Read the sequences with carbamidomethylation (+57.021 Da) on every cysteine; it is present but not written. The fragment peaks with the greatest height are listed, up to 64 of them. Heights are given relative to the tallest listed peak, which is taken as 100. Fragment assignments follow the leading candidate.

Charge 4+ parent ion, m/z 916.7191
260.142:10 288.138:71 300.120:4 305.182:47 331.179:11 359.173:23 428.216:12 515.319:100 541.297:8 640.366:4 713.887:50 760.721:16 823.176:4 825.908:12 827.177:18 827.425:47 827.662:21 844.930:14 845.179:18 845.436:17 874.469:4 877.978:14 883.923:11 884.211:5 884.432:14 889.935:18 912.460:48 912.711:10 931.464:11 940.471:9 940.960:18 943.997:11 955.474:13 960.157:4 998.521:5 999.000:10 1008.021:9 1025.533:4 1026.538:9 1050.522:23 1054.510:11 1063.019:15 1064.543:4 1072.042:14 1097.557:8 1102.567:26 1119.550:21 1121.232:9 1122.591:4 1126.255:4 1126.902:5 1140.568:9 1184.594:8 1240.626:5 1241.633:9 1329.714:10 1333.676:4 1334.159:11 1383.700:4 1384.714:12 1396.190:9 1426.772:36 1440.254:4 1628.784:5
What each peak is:
260.14 a3
288.14 b3
300.12 internal-PSD
305.18 y3
331.18 a4
359.17 b4
428.22 internal-PSDK
515.32 y5
541.30 internal-PSDKL
640.37 internal-PSDKLV
713.89 y13++
760.72 y20+++
825.91 b16++
827.43 y22+++
844.93 y31++++
845.18 y31++++ isotope
845.44 y31++++ 2nd isotope
874.47 y8
877.98 y16++
889.94 b17++
912.46 parent-NH3++++
912.71 parent-NH3++++ isotope
955.47 b18++
960.16 y26+++
998.52 b10
999.00 y18-NH3++
1050.52 b29+++
1054.51 b20-NH3++
1063.02 b20++
1072.04 y19++
1102.57 y30+++
1119.55 b21++
1126.26 y31+++
1140.57 y20++
1184.59 b12
1240.63 y22++
1329.71 y12
1333.68 y24++
1384.71 b14
1426.77 y13
Possible peptides:
  MGVAPSDKLVADTVHEQMSQLPPTTRPFDPITGK: 0.90
Elemental formula: C160H259N43O51S2
Monoisotopic mass: 3662.8437 Da
Mass error: +1.0 ppm
Explained intensity: 78%
Bond coverage: 16 of 33
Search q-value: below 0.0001

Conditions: Source species: Caulobacter vibrioides. Sample conditions: strain: NA1000 derivative; material: cells; extract: anti-FLAG co-immunoprecipitation after formaldehyde crosslinking. Digest: trypsin. Fragmentation by HCD; spectra measured on Q Exactive Plus.